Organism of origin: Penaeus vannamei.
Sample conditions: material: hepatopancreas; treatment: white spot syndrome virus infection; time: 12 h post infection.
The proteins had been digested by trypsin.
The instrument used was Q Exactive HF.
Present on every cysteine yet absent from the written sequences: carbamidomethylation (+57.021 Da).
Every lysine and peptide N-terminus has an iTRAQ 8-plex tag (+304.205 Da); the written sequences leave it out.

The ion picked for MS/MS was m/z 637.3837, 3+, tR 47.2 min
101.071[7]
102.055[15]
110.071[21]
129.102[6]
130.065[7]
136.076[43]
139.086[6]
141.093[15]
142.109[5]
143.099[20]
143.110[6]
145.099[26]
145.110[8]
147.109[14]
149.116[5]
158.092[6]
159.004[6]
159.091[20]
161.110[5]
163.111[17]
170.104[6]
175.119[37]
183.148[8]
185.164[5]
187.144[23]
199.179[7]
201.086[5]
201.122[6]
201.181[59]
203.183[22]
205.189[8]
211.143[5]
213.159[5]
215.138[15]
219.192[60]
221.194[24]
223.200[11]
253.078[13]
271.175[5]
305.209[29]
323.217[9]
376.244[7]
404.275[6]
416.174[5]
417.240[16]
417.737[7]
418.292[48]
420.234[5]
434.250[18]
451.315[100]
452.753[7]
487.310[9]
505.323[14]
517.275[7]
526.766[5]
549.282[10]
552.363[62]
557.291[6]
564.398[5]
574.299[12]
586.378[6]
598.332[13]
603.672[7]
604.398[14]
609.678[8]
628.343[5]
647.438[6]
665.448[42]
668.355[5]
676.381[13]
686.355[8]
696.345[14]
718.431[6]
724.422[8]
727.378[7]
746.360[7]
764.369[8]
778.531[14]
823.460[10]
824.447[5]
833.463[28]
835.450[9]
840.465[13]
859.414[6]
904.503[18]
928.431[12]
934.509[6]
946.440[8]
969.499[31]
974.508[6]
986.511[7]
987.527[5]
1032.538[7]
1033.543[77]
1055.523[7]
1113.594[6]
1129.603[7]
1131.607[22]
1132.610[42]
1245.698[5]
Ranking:
1. ISVNDAEVILTK (99%)
PTMs: only the fixed ones | Formula: C71[13C]14H148N20[15N]2O26 | Error: -2.8 ppm | Intensity explained: 36% | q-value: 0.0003 | Measured neutral mass: 1909.129 Da
Ion assignments:
- 451.32: y1
- 1033.54: b7
- 552.36: y2
- 418.29: b1
- 665.45: y3
- 1132.61: b8
- 305.21: whole tag
- 833.46: b5
- 904.50: b6
- 102.06: immonium E
- 505.32: b2
- 604.40: b3
- 778.53: y4
- 487.31: b2-H2O
- 718.43: b4
- 647.44: y3-H2O
- 586.38: b3-H2O
- 1245.70: b9
- 416.17: int SVND